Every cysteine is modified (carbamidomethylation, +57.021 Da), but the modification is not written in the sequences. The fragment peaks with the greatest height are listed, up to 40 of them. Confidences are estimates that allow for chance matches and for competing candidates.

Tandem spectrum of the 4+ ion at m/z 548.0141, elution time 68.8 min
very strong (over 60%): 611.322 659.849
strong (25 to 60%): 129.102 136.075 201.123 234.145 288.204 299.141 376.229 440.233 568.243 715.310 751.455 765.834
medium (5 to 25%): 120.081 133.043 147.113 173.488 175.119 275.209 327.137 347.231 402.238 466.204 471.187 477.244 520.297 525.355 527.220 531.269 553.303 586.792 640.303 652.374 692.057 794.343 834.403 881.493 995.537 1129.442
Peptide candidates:
#1 YYAELCAPPGNSDPEHLKK 99%
Chemical formula: C97H145N25O31S; Intensity explained: 56%; Bond coverage: 9 of 18; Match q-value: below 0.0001; Species: Mus musculus
Annotated peaks: 659.849 is y12^2+ | 611.322 is y11^2+ | 129.102 is y1-H2O | 568.243 is int. PPGNSD | 751.455 is y6 | 136.075 is immonium Y | 440.233 is y12^3+ | 376.229 is y6^2+ | 299.141 is a2 | 471.187 is int. PGNSD | 147.113 is y1 | 133.043 is immonium C(cam) | 527.220 is b4 | 327.137 is b2 | 640.303 is b5 | 275.209 is y2 | 525.355 is y4

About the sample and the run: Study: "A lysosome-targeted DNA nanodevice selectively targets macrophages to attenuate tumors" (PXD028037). Sample source (organism): Mus musculus. Cleaved with trypsin. The instrument in this experiment was Orbitrap Fusion Lumos; ions were fragmented by HCD.